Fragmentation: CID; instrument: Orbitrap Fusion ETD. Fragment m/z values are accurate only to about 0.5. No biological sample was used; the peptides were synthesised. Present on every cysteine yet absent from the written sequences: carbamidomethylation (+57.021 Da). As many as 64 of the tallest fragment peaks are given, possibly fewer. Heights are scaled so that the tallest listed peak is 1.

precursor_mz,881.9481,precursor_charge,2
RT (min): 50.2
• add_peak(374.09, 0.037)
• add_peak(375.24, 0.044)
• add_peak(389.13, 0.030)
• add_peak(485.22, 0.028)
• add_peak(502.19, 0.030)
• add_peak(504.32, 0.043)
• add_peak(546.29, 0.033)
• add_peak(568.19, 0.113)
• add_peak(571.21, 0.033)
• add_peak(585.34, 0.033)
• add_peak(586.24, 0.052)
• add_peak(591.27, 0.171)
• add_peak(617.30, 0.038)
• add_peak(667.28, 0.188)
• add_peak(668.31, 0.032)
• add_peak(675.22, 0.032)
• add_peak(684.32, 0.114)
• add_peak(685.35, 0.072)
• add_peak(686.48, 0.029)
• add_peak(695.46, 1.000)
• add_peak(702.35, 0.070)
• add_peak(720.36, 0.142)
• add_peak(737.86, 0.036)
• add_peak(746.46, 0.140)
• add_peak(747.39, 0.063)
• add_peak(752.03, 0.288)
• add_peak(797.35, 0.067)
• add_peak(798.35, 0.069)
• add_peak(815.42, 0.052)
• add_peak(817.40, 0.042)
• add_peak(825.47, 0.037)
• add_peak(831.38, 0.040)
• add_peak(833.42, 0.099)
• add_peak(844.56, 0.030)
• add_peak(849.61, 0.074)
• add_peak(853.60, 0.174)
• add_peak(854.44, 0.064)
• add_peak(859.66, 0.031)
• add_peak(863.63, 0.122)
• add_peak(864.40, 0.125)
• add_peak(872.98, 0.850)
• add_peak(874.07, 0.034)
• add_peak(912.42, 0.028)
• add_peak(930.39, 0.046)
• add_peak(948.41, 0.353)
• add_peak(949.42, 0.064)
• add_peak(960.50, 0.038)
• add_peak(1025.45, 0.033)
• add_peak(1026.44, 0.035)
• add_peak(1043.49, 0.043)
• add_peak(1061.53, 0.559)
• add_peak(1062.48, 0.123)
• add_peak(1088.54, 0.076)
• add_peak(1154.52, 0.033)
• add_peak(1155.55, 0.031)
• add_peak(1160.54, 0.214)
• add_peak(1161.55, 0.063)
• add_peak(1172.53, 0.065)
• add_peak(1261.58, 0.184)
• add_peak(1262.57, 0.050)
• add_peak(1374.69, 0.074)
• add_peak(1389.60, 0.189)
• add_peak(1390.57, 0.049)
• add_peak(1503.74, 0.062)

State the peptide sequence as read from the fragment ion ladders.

Precursor: m/z 881.9481; charge: 2+; neutral mass: 1761.882 Da.

y series (read from the C-terminus; start 19.018, water plus a proton):
y ion 375.24: +356.22 = residues left unassigned
y ion 504.32: +129.08 = E
y ion 591.27: +86.95 = S
y ion 720.36: +129.09 = E
y ion 833.42: +113.06 = L/I
y ion 948.41: +114.99 = D
y ion 1061.53: +113.12 = L/I
y ion 1160.54: +99.01 = V
y ion 1261.58: +101.04 = T
y ion 1374.69: +113.11 = L/I
y ion 1503.74: +129.05 = E
Remainder from the last y ion to MH+: 259.15 = a mass that would fit C(+57.02) + V, or K/Q + M

With a proton (1.007) as the starting point, the b ladder from the N-terminus reads:
b ion 389.13: +388.12 = residues left unassigned
b ion 502.19: +113.06 = L/I
b ion 1172.53: +670.34 = residues left unassigned

The steps fix {259.15}ELTVLDLESE{356.22}, where a mass stands for residues that they leave open. Leu and Ile weigh the same, so both are written L.

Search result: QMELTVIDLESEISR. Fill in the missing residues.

QM weighs 259.099, for the gap of 259.15.
ISR weighs 356.217, for the gap of 356.22.
Its calculated mass is 1761.882 Da, and the precursor gives 1761.882.

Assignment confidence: 0.99
Assignments: 375.24: y3; 389.13: b3; 485.22: b4-17; 502.19: b4; 504.32: y4; 585.34: b5-18; 586.24: b5-17; 591.27: y5; 684.32: b6-18; 720.36: y6; 797.35: b7-18; 798.35: b7-17; 833.42: y7; 872.98: precursor-18^2+; 912.42: b8-18; 948.41: y8; 949.42: y8 isotope; 1025.45: b9-18; 1026.44: b9-17; 1061.53: y9; 1062.48: y9 isotope; 1154.52: b10-18; 1160.54: y10; 1161.55: y10 isotope; 1172.53: b10; 1261.58: y11; 1262.57: y11 isotope; 1374.69: y12; 1503.74: y13